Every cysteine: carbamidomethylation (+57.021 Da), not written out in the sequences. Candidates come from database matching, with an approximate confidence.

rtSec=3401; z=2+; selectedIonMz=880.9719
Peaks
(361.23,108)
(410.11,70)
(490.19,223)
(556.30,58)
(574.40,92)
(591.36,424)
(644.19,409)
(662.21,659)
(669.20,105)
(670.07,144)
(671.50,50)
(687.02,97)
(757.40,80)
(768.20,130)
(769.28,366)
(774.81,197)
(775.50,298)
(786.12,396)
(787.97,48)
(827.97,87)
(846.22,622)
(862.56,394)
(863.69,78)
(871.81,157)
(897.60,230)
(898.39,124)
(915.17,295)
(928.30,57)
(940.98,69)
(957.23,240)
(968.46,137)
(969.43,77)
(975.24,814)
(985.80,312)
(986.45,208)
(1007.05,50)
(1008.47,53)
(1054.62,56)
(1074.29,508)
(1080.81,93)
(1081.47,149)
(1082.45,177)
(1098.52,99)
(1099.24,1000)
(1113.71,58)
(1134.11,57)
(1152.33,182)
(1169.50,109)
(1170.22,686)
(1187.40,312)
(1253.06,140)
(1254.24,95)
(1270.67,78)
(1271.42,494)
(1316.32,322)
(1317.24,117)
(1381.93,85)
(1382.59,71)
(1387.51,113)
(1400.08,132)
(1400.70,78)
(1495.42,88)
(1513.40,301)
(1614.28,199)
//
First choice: GNTTAELVEALATEITK
ID confidence: 99%
Modifications: none
Chemical formula: C75H129N19O29
Calculated monoisotopic mass: 1759.9204 Da
Precursor error: +5.0 ppm
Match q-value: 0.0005
Source protein: Aldehyde-alcohol dehydrogenase (C8U37_1337, A0A2T5I843)
Organism: Trichococcus patagoniensis
Observed mass: 1759.929 Da
Stretches of unproven order: G1-T4, T16-K17
Ion assignments: y3 = 361.23 | y4 = 490.19 | y5 = 591.36 | y6 = 662.21 | b7-H2O = 669.20 | b7-NH3 = 670.07 | b7 = 687.02 | b8-H2O = 768.20 | b8 = 786.12 | y8 = 846.22 | precursor-H2O^2 = 871.81 | b9 = 915.17 | y9-H2O = 957.23 | y9 = 975.24 | b10 = 986.45 | y10 = 1074.29 | b11-H2O = 1081.47 | b11 = 1099.24 | b12-H2O = 1152.33 | y11-H2O = 1169.50 | b12 = 1170.22 | y11 = 1187.40 | b13 = 1271.42 | y12 = 1316.32 | y12 isotope = 1317.24 | b14-H2O = 1382.59 | y13 = 1387.51 | b15-H2O = 1495.42 | b15 = 1513.40

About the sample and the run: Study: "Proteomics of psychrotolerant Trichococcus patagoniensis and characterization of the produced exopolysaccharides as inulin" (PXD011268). Taxon: Trichococcus patagoniensis. The peptides come from proteins digested with trypsin. For these measurements the instrument was LTQ Orbitrap and fragmentation was done by CID. Expect fragment mass errors of up to 0.5 m/z.